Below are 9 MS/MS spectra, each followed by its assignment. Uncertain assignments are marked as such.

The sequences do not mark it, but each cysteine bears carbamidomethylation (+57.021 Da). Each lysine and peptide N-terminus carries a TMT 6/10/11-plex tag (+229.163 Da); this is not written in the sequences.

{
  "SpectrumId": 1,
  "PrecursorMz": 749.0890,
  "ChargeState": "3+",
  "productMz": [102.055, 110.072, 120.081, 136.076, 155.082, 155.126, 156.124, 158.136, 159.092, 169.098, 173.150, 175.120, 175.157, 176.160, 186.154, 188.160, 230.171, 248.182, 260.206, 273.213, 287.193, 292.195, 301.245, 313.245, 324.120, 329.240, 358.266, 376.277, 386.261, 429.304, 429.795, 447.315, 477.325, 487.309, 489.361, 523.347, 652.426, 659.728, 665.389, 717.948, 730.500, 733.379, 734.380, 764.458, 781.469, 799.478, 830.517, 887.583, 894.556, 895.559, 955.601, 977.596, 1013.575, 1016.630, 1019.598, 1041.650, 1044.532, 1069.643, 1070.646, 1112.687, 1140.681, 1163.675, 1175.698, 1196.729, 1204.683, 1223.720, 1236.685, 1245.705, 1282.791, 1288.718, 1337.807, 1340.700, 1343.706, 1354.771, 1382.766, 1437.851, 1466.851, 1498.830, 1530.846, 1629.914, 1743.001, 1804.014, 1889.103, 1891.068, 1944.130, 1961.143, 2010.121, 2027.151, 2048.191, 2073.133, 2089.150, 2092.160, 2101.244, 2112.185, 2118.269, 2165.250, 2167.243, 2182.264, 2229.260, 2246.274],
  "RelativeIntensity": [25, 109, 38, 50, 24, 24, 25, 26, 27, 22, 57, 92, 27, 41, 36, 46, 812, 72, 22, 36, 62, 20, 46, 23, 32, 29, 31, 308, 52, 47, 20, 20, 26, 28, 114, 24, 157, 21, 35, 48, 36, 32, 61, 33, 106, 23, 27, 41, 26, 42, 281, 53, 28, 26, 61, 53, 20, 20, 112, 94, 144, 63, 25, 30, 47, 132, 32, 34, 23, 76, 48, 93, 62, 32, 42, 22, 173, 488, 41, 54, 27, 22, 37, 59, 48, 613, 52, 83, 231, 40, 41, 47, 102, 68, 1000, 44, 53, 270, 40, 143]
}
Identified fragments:
376.277,y1
489.361,y2
652.426,y3
781.469,y4
894.556,y5
287.193,b1
1019.598,b5
1204.683,b7
358.266,y1-H2O
977.596,y6-CH4SO
955.601,b5-CH4SO
1069.643,b6-CH4SO
1140.681,b7-CH4SO
102.055,E immonium
136.076,Y immonium
230.171,whole tag
First choice: GM[Oxidation]LKDNAM[Oxidation]LEYLK, 0.90
Precursor mass error: -0.7 ppm | Protein match: Ezrin (EZR, P15311) | Protein positions: 181-193

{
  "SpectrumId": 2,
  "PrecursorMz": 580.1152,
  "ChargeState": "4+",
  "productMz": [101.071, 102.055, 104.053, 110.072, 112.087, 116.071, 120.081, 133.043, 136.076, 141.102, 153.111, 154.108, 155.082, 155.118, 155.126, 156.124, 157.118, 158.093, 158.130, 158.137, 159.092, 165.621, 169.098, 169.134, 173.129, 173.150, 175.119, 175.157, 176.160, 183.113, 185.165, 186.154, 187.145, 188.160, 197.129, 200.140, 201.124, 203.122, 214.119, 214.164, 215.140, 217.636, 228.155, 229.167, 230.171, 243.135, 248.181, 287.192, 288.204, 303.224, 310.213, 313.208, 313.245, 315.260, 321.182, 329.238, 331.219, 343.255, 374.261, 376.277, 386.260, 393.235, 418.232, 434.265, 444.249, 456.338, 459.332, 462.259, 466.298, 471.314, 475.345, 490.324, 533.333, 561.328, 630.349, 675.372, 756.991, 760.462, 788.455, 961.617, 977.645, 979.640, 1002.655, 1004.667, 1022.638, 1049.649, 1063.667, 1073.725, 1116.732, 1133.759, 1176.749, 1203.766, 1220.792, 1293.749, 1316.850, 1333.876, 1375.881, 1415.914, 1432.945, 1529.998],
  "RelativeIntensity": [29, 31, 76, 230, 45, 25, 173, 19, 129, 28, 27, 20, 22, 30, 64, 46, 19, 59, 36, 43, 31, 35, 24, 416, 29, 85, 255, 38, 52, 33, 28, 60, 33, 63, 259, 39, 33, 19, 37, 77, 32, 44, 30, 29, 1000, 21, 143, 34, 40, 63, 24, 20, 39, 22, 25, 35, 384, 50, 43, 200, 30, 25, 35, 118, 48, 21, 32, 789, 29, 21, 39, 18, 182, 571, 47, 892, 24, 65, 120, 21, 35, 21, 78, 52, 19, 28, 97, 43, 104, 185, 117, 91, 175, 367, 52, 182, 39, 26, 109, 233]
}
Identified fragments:
175.119,y1
1133.759,y5
1220.792,y6
1333.876,y7
1432.945,y8
1529.998,y9
331.219,b1
462.259,b2
561.328,b3
675.372,b4
788.455,b5
158.093,y1-NH3
1116.732,y5-NH3
1203.766,y6-NH3
1316.850,y7-NH3
1415.914,y8-NH3
756.991,y9-NH3++
444.249,b2-H2O
1063.667,b13-NH3++
303.224,a1
434.265,a2
533.333,a3
760.462,a5
169.134,PV-CO internal
173.129,IS-CO internal
183.113,IS-H2O internal
197.129,PV internal
201.124,IS internal
214.119,VN internal
310.213,LPV internal
104.053,M immonium
112.087,R-NH3 immonium
120.081,F immonium
230.171,whole tag
First choice: TMVNLPVISPFKKR, 0.99
Precursor mass error: -0.3 ppm | Protein match: Inositol-trisphosphate 3-kinase A (ITPKA, P23677) | Protein positions: 172-185

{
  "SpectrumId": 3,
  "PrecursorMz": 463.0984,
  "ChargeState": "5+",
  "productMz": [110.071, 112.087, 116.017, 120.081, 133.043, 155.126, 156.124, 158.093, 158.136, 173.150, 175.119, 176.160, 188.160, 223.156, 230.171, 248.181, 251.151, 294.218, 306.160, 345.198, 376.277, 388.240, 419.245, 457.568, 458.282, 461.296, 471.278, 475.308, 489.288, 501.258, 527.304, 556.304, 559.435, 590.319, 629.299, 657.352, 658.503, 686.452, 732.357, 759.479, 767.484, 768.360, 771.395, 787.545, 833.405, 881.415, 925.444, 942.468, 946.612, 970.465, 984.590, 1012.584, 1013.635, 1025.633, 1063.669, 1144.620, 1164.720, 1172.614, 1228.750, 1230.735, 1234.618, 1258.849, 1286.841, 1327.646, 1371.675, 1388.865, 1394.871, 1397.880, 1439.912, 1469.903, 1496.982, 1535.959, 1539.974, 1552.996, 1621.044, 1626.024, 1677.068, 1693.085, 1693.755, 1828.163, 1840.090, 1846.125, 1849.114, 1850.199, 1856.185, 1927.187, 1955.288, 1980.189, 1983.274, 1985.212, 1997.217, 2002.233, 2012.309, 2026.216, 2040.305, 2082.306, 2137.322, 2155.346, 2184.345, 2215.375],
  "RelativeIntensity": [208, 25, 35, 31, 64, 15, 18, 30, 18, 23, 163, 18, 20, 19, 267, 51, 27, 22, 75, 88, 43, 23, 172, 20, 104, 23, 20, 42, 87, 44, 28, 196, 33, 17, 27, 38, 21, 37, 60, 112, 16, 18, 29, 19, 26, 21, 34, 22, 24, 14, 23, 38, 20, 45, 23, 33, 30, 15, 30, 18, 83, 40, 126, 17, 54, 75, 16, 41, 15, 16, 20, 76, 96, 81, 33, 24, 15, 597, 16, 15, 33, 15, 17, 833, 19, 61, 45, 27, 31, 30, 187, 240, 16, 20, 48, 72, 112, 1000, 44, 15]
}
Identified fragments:
175.119,y1
686.452,y4
1025.633,y7
1439.912,y9
1552.996,y10
759.479,b3
1286.841,b6
1496.982,b8
1626.024,b9
1983.274,b10
2040.305,b11
158.093,y1-NH3
1535.959,y10-NH3
1258.849,a6
1955.288,a10
2012.309,a11
112.087,R-NH3 immonium
230.171,whole tag
First choice: GKDIGKPIEKGPR, 0.90
Precursor mass error: -0.1 ppm | Protein match: Endothelial differentiation-related factor 1 (EDF1, O60869) | Protein positions: 134-146

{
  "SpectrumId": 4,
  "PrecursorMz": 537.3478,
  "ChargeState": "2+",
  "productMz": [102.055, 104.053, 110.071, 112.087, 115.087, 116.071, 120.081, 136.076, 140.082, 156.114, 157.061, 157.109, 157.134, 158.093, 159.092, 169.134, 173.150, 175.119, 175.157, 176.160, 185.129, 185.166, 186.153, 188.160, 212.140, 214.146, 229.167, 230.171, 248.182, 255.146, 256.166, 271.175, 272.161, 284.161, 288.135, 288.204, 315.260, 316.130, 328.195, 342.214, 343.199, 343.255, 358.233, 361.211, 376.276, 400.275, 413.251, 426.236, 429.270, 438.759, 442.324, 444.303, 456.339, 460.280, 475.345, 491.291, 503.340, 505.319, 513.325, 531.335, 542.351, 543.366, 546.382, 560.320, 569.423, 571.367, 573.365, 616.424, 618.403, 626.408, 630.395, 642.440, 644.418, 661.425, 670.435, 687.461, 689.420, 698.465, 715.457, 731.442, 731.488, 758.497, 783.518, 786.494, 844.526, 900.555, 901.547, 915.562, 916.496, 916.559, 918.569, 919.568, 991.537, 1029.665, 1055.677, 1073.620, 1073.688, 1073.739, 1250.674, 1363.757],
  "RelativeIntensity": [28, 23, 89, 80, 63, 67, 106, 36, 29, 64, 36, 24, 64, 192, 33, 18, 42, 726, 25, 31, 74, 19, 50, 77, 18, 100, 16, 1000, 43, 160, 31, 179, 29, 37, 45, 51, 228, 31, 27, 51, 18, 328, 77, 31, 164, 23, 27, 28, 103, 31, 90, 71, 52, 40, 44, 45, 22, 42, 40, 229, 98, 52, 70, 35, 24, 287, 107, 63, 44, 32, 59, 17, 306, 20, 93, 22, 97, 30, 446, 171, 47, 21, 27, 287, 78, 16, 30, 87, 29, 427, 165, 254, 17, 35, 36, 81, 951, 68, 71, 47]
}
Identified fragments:
175.119,y1
288.204,y2
543.366,y5
630.395,y6
731.442,y7
343.255,b1
444.303,b2
531.335,b3
644.418,b4
715.457,b5
786.494,b6
157.109,y1-H2O
158.093,y1-NH3
271.175,y2-NH3
342.214,y3-NH3
413.251,y4-NH3
513.325,b3-H2O
626.408,b4-H2O
315.260,a1
503.340,a3
616.424,a4
687.461,a5
758.497,a6
1073.688,precursor
256.166,LAA internal
272.161,SLA internal
343.199,SLAA internal
112.087,R-NH3 immonium
230.171,whole tag
First choice: LTSLAALR, 0.99
Precursor mass error: +0.3 ppm | Protein match: Unconventional myosin-Vc (MYO5C, Q9NQX4) | Protein positions: 912-919

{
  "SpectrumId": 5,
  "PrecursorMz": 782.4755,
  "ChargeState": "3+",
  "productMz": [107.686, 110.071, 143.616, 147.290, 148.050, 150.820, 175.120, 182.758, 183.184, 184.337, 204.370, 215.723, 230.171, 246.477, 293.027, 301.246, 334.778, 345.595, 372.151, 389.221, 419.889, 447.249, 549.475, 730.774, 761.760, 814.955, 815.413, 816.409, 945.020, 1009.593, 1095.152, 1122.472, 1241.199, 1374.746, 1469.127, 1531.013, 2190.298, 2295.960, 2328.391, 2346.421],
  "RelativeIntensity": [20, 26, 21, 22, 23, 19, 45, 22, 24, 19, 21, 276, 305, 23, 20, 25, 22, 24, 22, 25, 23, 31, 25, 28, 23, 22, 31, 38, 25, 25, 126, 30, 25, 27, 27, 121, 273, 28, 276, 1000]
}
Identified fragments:
175.120,y1
1531.013,y9
815.413,b6
301.246,a1
230.171,whole tag
First choice: VGENADSQIKLSIKR, 0.60

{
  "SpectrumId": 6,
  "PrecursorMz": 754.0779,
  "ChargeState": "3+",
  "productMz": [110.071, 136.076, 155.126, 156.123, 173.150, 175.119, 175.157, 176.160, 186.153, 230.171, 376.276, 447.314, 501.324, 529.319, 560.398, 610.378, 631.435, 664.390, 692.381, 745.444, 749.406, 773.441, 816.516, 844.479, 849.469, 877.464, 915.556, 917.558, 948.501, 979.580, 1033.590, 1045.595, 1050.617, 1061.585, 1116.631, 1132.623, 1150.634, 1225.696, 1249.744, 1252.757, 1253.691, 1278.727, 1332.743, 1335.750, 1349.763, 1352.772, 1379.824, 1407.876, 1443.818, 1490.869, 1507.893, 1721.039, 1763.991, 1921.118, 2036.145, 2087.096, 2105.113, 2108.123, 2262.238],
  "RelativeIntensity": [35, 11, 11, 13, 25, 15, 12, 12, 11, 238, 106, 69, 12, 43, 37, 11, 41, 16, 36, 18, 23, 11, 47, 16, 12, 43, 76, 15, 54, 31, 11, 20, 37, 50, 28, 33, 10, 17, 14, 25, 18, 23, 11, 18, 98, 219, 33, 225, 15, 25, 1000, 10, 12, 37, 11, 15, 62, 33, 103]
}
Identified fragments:
376.276,y1
610.378,y3
773.441,y4
844.479,y5
1045.595,b5
1116.631,b6
1253.691,b7
1225.696,a7
110.071,H immonium
136.076,Y immonium
230.171,whole tag
First choice: KDVDEAHYAYSFK, 0.90
Precursor mass error: -1.1 ppm | Protein match: Transcription elongation factor SPT6 (SUPT6H, Q7KZ85) | Protein positions: 626-638

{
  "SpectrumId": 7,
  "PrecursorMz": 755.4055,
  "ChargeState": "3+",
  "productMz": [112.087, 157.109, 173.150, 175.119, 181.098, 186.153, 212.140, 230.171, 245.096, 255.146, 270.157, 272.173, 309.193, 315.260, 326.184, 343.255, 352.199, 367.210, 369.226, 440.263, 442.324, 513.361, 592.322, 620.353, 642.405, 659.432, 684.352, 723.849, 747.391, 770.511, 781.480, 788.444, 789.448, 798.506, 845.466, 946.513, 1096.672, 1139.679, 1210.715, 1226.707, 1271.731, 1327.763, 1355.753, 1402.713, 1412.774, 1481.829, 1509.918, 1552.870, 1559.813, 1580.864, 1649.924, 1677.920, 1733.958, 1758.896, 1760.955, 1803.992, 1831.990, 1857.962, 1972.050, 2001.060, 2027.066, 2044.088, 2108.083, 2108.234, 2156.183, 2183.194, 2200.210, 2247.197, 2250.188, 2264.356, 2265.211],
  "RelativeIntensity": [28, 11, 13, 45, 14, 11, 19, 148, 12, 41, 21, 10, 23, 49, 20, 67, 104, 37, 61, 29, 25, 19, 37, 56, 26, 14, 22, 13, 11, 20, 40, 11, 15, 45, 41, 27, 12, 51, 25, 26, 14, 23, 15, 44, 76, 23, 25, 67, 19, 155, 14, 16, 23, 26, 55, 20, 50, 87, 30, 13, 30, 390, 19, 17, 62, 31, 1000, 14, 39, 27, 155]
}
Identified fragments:
175.119,y1
272.173,y2
369.226,y3
440.263,y4
684.352,y6
343.255,b1
442.324,b2
513.361,b3
642.405,b4
798.506,b5
1355.753,b11
1412.774,b12
1580.864,b14
1677.920,b15
157.109,y1-H2O
255.146,y2-NH3
352.199,y3-NH3
620.353,y6-CH4SO
788.444,y8-CH4SO
845.466,y9-CH4SO
946.513,y10-CH4SO
1402.713,y15-CH4SO
1758.896,y18-CH4SO
1857.962,y19-CH4SO
781.480,b5-NH3
1760.955,b16-CH4SO
1831.990,b17-CH4SO
315.260,a1
770.511,a5
1327.763,a11
1552.870,a14
1649.924,a15
112.087,R-NH3 immonium
230.171,whole tag
First choice: IVAERPGTNSTGPAPM[Oxidation]APPR, 0.99
Precursor mass error: +0.0 ppm | Protein match: Transcription intermediary factor 1-beta (TRIM28, Q13263) | Protein positions: 408-427

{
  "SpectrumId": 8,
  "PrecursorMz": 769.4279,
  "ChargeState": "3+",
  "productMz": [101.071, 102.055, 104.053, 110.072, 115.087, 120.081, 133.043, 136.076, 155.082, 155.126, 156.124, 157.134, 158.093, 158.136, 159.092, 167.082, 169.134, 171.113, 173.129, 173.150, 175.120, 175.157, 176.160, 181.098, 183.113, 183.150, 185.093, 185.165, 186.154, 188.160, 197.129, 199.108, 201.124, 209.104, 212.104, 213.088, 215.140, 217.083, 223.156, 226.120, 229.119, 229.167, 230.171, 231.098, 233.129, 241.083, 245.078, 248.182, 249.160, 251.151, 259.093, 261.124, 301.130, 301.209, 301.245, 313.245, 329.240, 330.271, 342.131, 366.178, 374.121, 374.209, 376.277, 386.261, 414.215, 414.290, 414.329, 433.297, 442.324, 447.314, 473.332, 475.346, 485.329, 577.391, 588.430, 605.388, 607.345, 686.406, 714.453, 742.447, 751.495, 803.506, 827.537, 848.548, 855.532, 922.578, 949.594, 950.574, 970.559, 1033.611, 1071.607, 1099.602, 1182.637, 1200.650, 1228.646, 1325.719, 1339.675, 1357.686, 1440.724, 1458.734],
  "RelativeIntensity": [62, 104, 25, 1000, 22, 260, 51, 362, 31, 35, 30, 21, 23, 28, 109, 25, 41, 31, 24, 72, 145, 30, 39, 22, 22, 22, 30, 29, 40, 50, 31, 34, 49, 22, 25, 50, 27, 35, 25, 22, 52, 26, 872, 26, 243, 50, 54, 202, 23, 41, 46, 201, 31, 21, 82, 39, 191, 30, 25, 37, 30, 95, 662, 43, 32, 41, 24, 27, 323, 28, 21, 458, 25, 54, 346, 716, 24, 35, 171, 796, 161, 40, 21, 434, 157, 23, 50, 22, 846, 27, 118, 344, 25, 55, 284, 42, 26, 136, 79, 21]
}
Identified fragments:
376.277,y1
475.346,y2
588.430,y3
751.495,y4
848.548,y5
949.594,y6
329.240,b1
442.324,b2
605.388,b3
742.447,b4
855.532,b5
970.559,b6
1099.602,b7
1228.646,b8
1357.686,b9
1458.734,b10
1339.675,b9-H2O
1440.724,b10-H2O
301.245,a1
414.329,a2
577.391,a3
714.453,a4
827.537,a5
1071.607,a7
1200.650,a8
171.113,TP-CO internal
181.098,TP-H2O internal
199.108,TP internal
201.124,LD-CO internal
213.088,ET-H2O internal
217.083,DE-CO internal
223.156,HL-CO internal
229.119,LD internal
231.098,ET internal
233.129,PY-CO internal
241.083,EE-H2O internal
245.078,DE internal
251.151,HL internal
259.093,EE internal
261.124,PY internal
301.130,YH internal
366.178,HLD internal
374.121,DEE internal
374.209,PYL internal
414.215,IYH internal
102.055,E immonium
110.072,H immonium
136.076,Y immonium
230.171,whole tag
First choice: VIYHLDEEETPYLVK, 0.99
Precursor mass error: +0.3 ppm | Protein match: Segment polarity protein dishevelled homolog DVL-2 (DVL2, O14641) | Protein positions: 16-30

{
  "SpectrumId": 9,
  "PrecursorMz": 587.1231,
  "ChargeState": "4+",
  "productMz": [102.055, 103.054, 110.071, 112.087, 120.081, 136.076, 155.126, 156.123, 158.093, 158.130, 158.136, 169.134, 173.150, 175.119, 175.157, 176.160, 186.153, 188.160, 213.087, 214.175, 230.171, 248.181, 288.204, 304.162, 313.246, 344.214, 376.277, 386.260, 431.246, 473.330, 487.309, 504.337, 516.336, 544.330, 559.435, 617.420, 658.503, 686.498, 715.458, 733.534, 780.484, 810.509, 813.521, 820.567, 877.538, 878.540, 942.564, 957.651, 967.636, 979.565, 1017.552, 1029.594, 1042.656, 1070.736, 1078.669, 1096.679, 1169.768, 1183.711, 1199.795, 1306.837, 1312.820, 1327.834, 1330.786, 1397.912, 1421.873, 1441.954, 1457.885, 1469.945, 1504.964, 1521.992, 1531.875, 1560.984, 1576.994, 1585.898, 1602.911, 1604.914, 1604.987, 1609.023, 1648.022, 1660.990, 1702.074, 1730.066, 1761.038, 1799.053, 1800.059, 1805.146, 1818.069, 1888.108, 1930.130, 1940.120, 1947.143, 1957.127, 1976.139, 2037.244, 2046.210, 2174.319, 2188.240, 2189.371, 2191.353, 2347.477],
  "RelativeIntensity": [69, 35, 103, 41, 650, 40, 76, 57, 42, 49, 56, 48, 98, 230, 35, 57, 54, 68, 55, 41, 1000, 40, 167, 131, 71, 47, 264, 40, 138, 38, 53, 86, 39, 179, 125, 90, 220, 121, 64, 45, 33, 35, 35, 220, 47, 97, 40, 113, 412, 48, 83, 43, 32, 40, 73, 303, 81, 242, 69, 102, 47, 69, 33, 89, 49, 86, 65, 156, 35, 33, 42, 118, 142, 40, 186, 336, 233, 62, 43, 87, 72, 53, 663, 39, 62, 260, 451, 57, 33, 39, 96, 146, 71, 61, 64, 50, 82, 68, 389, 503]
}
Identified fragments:
376.277,y1
504.337,y2
617.420,y3
780.484,y4
877.538,y5
686.498,b2
1397.912,b7
487.309,y2-NH3
559.435,a1
658.503,a2
136.076,Y immonium
230.171,whole tag
First choice: KVPAADKAPYLQK, 0.90
Precursor mass error: -0.9 ppm | Protein match: Histone-lysine N-methyltransferase 2D (KMT2D, O14686) | Protein positions: 2051-2063

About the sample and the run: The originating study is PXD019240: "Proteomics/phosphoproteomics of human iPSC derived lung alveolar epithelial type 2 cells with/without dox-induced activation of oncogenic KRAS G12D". The sample derives from Homo sapiens. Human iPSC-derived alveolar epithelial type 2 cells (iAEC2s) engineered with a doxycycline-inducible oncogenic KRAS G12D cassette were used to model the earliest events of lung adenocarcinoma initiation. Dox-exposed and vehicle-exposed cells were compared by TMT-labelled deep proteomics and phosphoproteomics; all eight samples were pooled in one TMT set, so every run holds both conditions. The digest was prepared with trypsin. Instrument | Q Exactive HF-X. Fragments with a clear isotope pattern were recalculated as singly charged ions.